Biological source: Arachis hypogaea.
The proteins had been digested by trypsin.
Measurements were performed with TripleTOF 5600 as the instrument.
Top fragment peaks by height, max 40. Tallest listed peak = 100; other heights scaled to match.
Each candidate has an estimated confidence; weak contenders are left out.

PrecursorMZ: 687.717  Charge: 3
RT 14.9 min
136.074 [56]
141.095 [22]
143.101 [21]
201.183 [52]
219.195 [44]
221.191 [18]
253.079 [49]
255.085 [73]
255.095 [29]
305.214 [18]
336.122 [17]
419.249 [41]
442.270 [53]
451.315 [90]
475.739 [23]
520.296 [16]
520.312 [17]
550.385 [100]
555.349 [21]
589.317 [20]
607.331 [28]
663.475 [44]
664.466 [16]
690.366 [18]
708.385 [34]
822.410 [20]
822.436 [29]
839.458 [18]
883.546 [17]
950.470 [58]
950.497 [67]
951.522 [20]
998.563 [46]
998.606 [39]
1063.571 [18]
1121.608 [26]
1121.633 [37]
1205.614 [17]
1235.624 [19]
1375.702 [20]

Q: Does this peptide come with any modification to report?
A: Yes, the peptide carries an iTRAQ 8-plex tag on the N-terminus, deamidation on N8 and an iTRAQ 8-plex tag on K13.

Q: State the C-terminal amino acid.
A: K (lysine).

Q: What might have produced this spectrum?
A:
- (itraq8)-NTSTNQIN(deam)GYIVK(itraq8) [0.99]

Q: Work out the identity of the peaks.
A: {"451.315": "y1", "550.385": "y2", "663.475": "y3", "883.546": "y5", "998.563": "y6", "419.249": "b1", "520.296": "b2", "607.331": "b3", "708.385": "b4", "822.436": "b5", "950.497": "b6", "1063.571": "b7", "1235.624": "b9", "589.317": "b3-H2O", "690.366": "b4-H2O", "136.074": "Y immonium", "305.214": "whole tag"}

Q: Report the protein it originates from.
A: Acyl-coenzyme A oxidase 4, peroxisomal (Ahy_B02g061219, A0A445AKC8), residues 221 to 233; it is shared, with other genes numbering 1.

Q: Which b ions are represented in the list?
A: b1, b2, b3, b4, b5, b6, b7 and b9.